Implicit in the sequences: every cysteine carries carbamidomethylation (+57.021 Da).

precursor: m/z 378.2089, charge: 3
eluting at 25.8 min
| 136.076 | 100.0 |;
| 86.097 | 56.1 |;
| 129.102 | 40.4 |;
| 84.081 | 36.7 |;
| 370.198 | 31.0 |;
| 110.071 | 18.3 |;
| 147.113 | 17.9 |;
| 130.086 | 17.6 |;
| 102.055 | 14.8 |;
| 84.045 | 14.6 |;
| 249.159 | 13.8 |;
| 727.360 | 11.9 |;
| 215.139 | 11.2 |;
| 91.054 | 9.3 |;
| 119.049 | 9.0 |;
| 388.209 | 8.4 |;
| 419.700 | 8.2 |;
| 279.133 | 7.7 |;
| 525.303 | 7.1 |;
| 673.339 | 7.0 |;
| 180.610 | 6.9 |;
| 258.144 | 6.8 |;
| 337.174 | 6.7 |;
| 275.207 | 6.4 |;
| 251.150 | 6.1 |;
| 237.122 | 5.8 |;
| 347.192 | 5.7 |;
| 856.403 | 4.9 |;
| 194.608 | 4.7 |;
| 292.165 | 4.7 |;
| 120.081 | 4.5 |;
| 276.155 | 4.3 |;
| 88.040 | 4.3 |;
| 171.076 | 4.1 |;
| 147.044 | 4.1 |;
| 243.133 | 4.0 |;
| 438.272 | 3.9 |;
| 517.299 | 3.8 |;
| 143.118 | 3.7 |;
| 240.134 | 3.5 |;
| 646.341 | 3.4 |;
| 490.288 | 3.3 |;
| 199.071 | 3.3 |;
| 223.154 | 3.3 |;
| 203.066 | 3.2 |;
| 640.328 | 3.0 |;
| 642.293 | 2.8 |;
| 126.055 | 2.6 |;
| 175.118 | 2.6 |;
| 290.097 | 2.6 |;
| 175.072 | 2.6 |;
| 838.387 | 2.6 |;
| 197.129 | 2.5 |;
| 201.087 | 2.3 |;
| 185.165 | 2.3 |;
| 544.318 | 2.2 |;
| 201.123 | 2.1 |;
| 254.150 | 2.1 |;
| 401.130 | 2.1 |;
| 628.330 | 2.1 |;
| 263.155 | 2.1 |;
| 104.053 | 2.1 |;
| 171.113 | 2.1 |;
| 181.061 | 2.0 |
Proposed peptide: HIHVEGIAEK, confident
Modifications: none
Chemical formula: C50H81N15O15
Calculated mass: 1131.6037 Da
Mass error: +1.1 ppm
Explained intensity: 52%
Cleavages seen: 8 of 9
Protein match: Vitellogenin (MEDL_8662, A0A8S3QDI8)
Position in protein: 2108-2117
Organism: Mytilus edulis
Observed mass: 1131.605 Da
Fragment annotation:
| 136.076 | 100.0 | [?];
| 86.097 | 56.1 | [imm(L/I)];
| 129.102 | 40.4 | [y1-H2O];
| 84.081 | 36.7 | [imm(K-NH3)];
| 370.198 | 31.0 | [b3-H2O];
| 110.071 | 18.3 | [imm(H)];
| 147.113 | 17.9 | [y1];
| 130.086 | 17.6 | [y1-NH3];
| 102.055 | 14.8 | [imm(E)];
| 84.045 | 14.6 | [imm(E-H2O)];
| 249.159 | 13.8 | [?];
| 727.360 | 11.9 | [?];
| 215.139 | 11.2 | [?];
| 91.054 | 9.3 | [?];
| 119.049 | 9.0 | [?];
| 388.209 | 8.4 | [b3];
| 419.700 | 8.2 | [?];
| 279.133 | 7.7 | [?];
| 525.303 | 7.1 | [?];
| 673.339 | 7.0 | [b6];
| 180.610 | 6.9 | [?];
| 258.144 | 6.8 | [y2-H2O];
| 337.174 | 6.7 | [b6++];
| 275.207 | 6.4 | [?];
| 251.150 | 6.1 | [b2];
| 237.122 | 5.8 | [?];
| 347.192 | 5.7 | [y3];
| 856.403 | 4.9 | [?];
| 194.608 | 4.7 | [b3++];
| 292.165 | 4.7 | [?];
| 120.081 | 4.5 | [?];
| 276.155 | 4.3 | [y2];
| 88.040 | 4.3 | [?];
| 171.076 | 4.1 | [?];
| 147.044 | 4.1 | [?];
| 243.133 | 4.0 | [?];
| 438.272 | 3.9 | [?];
| 517.299 | 3.8 | [y5];
| 143.118 | 3.7 | [?];
| 240.134 | 3.5 | [?];
| 646.341 | 3.4 | [y6];
| 490.288 | 3.3 | [?];
| 199.071 | 3.3 | [?];
| 223.154 | 3.3 | [a2];
| 203.066 | 3.2 | [?];
| 640.328 | 3.0 | [?];
| 642.293 | 2.8 | [?];
| 126.055 | 2.6 | [?];
| 175.118 | 2.6 | [?];
| 290.097 | 2.6 | [?];
| 175.072 | 2.6 | [?];
| 838.387 | 2.6 | [?];
| 197.129 | 2.5 | [?];
| 201.087 | 2.3 | [?];
| 185.165 | 2.3 | [?];
| 544.318 | 2.2 | [?];
| 201.123 | 2.1 | [?];
| 254.150 | 2.1 | [?];
| 401.130 | 2.1 | [?];
| 628.330 | 2.1 | [y6-H2O];
| 263.155 | 2.1 | [?];
| 104.053 | 2.1 | [?];
| 171.113 | 2.1 | [?];
| 181.061 | 2.0 | [?]

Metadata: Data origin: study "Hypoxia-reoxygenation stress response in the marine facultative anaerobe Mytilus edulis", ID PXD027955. The sample was sourced from Mytilus edulis. Proteins were digested with trypsin. Which instrument? Q Exactive.